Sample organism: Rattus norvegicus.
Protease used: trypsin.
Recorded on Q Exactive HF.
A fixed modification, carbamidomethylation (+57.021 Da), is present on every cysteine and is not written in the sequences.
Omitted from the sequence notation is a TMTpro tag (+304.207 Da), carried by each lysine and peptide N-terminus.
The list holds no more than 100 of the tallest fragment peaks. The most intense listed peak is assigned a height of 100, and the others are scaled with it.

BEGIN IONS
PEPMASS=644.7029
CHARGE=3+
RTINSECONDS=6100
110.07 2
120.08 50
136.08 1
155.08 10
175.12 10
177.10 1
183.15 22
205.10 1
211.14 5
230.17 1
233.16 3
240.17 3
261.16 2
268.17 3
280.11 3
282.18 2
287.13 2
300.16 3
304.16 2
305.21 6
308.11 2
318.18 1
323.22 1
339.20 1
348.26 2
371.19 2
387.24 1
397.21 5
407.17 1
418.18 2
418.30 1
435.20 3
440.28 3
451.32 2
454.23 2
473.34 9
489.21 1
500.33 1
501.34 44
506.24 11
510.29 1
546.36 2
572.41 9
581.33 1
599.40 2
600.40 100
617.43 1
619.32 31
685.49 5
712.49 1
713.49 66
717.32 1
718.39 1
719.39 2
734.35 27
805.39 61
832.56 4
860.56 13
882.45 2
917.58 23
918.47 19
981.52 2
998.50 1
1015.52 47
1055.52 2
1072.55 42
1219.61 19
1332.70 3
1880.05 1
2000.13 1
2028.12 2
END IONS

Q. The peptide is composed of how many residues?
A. A total of 15 residues.

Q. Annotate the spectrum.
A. 175.12 = y1 | 304.16 = y2 | 435.20 = y3 | 506.24 = y4 | 619.32 = y5 | 734.35 = y6 | 805.39 = y7 | 918.47 = y8 | 1015.52 = y9 | 1072.55 = y10 | 1219.61 = y11 | 1332.70 = y12 | 501.34 = b2 | 600.40 = b3 | 713.49 = b4 | 860.56 = b5 | 917.58 = b6 | 287.13 = y2-NH3 | 418.18 = y3-NH3 | 489.21 = y4-NH3 | 717.32 = y6-NH3 | 998.50 = y9-NH3 | 1055.52 = y10-NH3 | 473.34 = a2 | 572.41 = a3 | 685.49 = a4 | 832.56 = a5 | 155.08 = int GP | 177.10 = int FG-CO | 183.15 = int PI-CO | 205.10 = int FG | 211.14 = int PI | 233.16 = int LF-CO | 261.16 = int LF | 268.17 = int GPI | 282.18 = int PIA | 300.16 = int IAD | 318.18 = int LFG | 339.20 = int GPIA | 371.19 = int ADIA | 397.21 = int PIAD | 510.29 = int PIADI | 581.33 = int PIADIA | 120.08 = imm F | 305.21 = intact tag

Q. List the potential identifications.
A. PVVLFGPIADIAMER
Chance of being right: 99%